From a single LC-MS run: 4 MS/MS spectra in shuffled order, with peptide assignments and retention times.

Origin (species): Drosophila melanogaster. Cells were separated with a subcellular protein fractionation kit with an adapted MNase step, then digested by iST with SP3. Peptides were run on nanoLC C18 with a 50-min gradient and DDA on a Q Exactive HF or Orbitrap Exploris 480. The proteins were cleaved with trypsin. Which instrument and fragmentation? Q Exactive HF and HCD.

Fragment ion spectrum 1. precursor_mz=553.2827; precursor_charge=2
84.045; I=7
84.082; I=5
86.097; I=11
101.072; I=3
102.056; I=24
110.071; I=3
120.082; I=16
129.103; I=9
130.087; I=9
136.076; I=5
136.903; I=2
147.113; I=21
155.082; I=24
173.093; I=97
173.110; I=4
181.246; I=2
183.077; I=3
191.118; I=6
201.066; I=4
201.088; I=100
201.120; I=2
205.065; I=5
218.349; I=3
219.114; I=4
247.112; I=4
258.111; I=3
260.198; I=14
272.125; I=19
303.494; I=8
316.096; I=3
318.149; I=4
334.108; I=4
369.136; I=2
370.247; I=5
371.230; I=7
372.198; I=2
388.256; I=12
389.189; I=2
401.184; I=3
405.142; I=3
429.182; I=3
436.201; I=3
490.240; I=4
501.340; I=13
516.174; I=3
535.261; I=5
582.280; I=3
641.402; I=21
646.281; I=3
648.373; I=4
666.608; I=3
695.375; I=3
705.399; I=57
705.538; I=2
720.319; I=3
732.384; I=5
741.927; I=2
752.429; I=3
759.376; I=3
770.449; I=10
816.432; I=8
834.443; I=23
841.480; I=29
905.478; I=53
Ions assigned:
| m/z | ion |
|---|---|
| 84.045 | imm E-H2O |
| 84.082 | imm K-NH3 |
| 86.097 | imm L/I |
| 101.072 | imm Q |
| 102.056 | imm E |
| 129.103 | y1-H2O |
| 130.087 | y1-NH3 |
| 147.113 | y1 |
| 173.093 | a2 |
| 183.077 | b2-H2O |
| 201.088 | b2 |
| 205.065 | internal-GM(+15.99) |
| 258.111 | internal-AEG |
| 260.198 | y2 |
| 272.125 | b3 |
| 316.096 | internal-EGM(+15.99)-H2O |
| 318.149 | internal-GM(+15.99)I |
| 334.108 | internal-EGM(+15.99) |
| 370.247 | y3-H2O |
| 371.230 | y3-NH3 |
| 388.256 | y3 |
| 389.189 | internal-M(+15.99)IQ |
| 405.142 | internal-AEGM(+15.99) |
| 501.340 | y4 |
| 641.402 | y6-CH4SO |
| 648.373 | y5 |
| 705.399 | y6 |
| 816.432 | y7-H2O |
| 834.443 | y7 |
| 841.480 | y8-CH4SO |
| 905.478 | y8 |
Potential peptides:
1) AEAEGM(+15.99)IQLK | 99%
Eluted at 32.0 min

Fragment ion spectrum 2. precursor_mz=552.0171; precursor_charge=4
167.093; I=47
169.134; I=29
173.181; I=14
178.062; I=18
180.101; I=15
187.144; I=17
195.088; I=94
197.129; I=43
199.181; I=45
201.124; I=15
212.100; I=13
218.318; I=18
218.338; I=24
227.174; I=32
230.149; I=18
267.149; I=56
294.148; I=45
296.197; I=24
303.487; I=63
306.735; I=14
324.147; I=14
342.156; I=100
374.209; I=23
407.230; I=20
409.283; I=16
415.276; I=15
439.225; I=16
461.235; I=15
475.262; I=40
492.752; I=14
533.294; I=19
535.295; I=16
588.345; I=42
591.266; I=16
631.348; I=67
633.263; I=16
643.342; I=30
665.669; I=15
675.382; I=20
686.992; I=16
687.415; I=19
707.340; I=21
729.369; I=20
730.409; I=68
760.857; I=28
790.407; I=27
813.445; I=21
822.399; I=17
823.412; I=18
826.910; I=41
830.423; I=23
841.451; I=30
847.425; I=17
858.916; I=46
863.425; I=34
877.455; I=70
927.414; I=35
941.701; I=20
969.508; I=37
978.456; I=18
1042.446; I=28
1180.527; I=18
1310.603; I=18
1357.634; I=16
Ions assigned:
| m/z | ion |
|---|---|
| 230.149 | y2-CH4SO |
| 267.149 | a2 |
| 294.148 | y2 |
| 407.230 | y3 |
| 535.295 | y4 |
| 643.342 | y6-CH4SO |
| 686.992 | b18+++ |
| 707.340 | y6 |
| 760.857 | y13++ |
| 858.916 | y15++ |
| 863.425 | y8-CH4SO |
| 927.414 | y8 |
| 978.456 | y9-CH4SO |
| 1042.446 | y9 |
| 1357.634 | y12-CH4SO |
Potential peptides:
1) FFGHPVVLEHDGYGDQLM(+15.99)K | 99%
Eluted at 44.6 min

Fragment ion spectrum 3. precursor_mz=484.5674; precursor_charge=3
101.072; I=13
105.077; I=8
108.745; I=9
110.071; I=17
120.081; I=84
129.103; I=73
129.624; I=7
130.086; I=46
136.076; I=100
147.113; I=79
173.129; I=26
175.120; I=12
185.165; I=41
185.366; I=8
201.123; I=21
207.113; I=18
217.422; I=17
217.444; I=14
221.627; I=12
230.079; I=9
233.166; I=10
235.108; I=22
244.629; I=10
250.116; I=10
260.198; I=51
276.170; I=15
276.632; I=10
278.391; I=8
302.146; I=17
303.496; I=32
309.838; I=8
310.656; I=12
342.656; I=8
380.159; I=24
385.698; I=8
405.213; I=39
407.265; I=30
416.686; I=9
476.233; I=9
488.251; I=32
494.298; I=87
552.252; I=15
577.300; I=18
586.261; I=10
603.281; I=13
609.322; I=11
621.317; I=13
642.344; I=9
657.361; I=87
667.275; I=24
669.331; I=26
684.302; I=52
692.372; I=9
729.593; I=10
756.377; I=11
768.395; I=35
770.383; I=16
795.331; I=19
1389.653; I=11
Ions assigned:
| m/z | ion |
|---|---|
| 101.072 | imm Q |
| 120.081 | imm F |
| 129.103 | y1-H2O |
| 130.086 | y1-NH3 |
| 136.076 | imm Y |
| 147.113 | y1 |
| 207.113 | internal-SF-CO |
| 235.108 | internal-SF |
| 260.198 | y2 |
| 276.170 | b2 |
| 276.632 | b4++ |
| 405.213 | b3 |
| 407.265 | y3 |
| 488.251 | b4-CH4SO |
| 494.298 | y4 |
| 552.252 | b4 |
| 603.281 | b5-CH4SO |
| 657.361 | y5 |
| 667.275 | b5 |
| 768.395 | y6-NH3 |
| 795.331 | b6 |
Potential peptides:
1) KFEM(+15.99)DQYSFIK | 99%
Eluted at 40.6 min

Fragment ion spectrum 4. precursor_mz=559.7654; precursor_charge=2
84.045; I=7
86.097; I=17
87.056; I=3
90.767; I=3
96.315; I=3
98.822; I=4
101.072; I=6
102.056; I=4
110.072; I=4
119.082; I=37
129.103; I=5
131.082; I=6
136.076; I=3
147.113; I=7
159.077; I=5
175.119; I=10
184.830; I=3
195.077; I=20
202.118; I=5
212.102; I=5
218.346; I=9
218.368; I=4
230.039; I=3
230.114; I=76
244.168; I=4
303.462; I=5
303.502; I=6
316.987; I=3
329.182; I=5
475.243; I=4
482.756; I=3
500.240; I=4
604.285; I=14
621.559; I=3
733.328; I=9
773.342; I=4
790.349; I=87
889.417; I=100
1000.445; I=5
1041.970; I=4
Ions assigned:
| m/z | ion |
|---|---|
| 84.045 | imm E-H2O |
| 87.056 | imm N |
| 101.072 | imm Q |
| 102.056 | imm E |
| 175.119 | y1 |
| 202.118 | a2 |
| 212.102 | b2-H2O |
| 230.114 | b2 |
| 329.182 | b3 |
| 475.243 | y3 |
| 500.240 | y8-H2O++ |
| 604.285 | y4 |
| 733.328 | y5 |
| 790.349 | y6 |
| 889.417 | y7 |
| 1000.445 | y8-NH3 |
Potential peptides:
1) TQVGEENWR | 99%
Eluted at 31.5 min